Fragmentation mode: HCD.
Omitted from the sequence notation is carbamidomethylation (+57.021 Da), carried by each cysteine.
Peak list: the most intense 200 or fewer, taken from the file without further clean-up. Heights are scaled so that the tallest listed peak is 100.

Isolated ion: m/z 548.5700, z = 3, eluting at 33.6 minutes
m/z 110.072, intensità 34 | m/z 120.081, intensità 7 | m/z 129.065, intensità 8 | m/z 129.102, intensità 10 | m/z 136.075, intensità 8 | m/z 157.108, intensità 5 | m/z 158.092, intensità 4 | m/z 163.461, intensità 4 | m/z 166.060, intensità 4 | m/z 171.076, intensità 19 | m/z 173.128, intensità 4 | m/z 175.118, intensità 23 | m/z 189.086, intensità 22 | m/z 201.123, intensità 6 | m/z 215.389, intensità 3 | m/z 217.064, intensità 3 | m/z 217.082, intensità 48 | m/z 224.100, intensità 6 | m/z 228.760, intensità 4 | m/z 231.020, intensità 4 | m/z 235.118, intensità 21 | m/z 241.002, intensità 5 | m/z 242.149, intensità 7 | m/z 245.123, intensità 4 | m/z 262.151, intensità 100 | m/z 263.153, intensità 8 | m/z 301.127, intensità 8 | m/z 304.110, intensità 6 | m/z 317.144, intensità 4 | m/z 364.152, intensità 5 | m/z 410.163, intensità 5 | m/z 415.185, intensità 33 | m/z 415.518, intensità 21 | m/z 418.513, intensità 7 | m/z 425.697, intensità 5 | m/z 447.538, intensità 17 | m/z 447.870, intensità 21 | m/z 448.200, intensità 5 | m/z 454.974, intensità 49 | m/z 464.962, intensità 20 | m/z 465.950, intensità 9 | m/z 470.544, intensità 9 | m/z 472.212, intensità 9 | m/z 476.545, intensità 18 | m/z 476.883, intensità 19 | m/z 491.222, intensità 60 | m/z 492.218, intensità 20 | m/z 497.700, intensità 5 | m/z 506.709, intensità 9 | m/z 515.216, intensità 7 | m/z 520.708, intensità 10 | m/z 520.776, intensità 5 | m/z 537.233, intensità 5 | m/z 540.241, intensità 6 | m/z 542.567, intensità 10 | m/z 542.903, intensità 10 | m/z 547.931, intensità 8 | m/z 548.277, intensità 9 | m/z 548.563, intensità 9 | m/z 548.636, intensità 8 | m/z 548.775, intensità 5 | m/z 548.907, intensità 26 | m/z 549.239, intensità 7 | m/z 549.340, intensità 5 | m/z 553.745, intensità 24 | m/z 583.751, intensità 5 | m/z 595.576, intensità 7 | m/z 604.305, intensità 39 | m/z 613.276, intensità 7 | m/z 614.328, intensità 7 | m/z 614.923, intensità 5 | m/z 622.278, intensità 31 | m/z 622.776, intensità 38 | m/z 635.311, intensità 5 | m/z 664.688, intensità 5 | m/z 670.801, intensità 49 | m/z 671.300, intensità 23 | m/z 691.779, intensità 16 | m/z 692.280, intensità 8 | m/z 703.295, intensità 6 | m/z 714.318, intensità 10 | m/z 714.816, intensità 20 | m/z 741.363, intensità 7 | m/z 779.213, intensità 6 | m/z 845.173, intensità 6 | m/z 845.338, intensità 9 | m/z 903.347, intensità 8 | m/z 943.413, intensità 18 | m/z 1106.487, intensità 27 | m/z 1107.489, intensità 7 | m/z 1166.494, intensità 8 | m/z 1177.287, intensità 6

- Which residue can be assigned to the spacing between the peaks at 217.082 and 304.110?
  The peaks are 87.028 apart, matching serine (S) with residue mass 87.032.

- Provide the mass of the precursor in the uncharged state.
  Neutral mass = 3 × (m/z − 1.00728) = 1642.688 Da.

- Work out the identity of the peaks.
  175.118 y1 +R
262.151 y2 +S
491.222 y4 +ND
604.305 y5 +L
741.363 y6 +H
943.413 y8 +SD
472.212 y8²⁺
1106.487 y9 +Y
553.745 y9²⁺
622.278 y10²⁺ +H
670.801 y11²⁺ +P
447.538 y11³⁺
714.318 y12²⁺ +S
476.545 y12³⁺
217.082 b2 +TD
304.110 b3 +S
903.347 b8
520.708 b9²⁺ +H
691.779 b12²⁺ +LND
157.108 y1-H2O
158.092 y1-NH3
245.123 y2-NH3
613.276 y10-H2O²⁺
189.086 a2
542.567 prec-H2O³⁺
235.118 int PH
301.127 int HY
110.072 immonium H
136.075 immonium Y
263.153 y2 13C
447.870 y11³⁺ 13C
448.200 y11³⁺ 13C2
476.883 y12³⁺ 13C
542.903 prec-H2O³⁺ 13C
622.776 y10²⁺ 13C
671.300 y11²⁺ 13C
692.280 b12²⁺ 13C
1107.489 y9 13C

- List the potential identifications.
  TDSPHYSDHLNDSR
How sure: very likely